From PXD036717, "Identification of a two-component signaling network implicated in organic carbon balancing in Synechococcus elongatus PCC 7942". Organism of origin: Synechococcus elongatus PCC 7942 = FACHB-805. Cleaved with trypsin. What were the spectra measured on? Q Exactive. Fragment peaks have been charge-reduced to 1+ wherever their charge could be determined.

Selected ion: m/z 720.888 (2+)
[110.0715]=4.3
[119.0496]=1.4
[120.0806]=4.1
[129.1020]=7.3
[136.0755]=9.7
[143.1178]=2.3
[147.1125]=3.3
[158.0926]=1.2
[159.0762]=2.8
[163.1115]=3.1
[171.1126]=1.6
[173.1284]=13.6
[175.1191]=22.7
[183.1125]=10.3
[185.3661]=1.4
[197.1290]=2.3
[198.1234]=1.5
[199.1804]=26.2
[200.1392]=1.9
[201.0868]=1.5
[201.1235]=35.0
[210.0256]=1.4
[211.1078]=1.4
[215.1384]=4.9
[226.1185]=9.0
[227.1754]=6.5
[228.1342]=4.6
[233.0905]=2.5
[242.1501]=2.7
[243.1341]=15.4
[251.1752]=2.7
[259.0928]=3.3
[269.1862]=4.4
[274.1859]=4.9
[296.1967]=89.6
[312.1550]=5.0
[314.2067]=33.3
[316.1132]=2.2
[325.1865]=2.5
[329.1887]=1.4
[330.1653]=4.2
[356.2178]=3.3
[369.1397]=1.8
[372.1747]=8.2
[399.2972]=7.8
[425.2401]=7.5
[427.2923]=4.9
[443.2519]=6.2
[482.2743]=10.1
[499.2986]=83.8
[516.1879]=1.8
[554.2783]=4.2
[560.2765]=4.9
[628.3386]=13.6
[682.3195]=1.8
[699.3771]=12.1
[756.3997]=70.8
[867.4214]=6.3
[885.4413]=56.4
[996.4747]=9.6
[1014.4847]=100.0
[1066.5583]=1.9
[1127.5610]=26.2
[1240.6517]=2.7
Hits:
* LSLIEEGAEPQVR - 0.99
PTMs: none | Chemical formula: C62H105N17O22 | Calculated monoisotopic mass: 1439.7620 Da
Fragment ions: 158.0926 y1-17; 173.1284 a2; 175.1191 y1; 183.1125 b2-18; 198.1234 internal PQ-28; 199.1804 internal LI-28; 200.1392 internal QV-28; 201.0868 internal AE; 201.1235 b2; 215.1384 internal IE-28; 226.1185 internal PQ; 227.1754 internal LI; 228.1342 internal QV; 243.1341 internal IE; 259.0928 internal EE; 274.1859 y2; 296.1967 b3-18; 314.2067 b3; 316.1132 internal EEG; 325.1865 internal PQV; 356.2178 internal LIE; 372.1747 internal IEE; 399.2972 a4; 427.2923 b4; 443.2519 internal SLIE; 482.2743 y4-17; 499.2986 y4; 628.3386 y5; 699.3771 y6; 756.3997 y7; 885.4413 y8; 996.4747 y9-18; 1014.4847 y9; 1127.5610 y10; 1240.6517 y11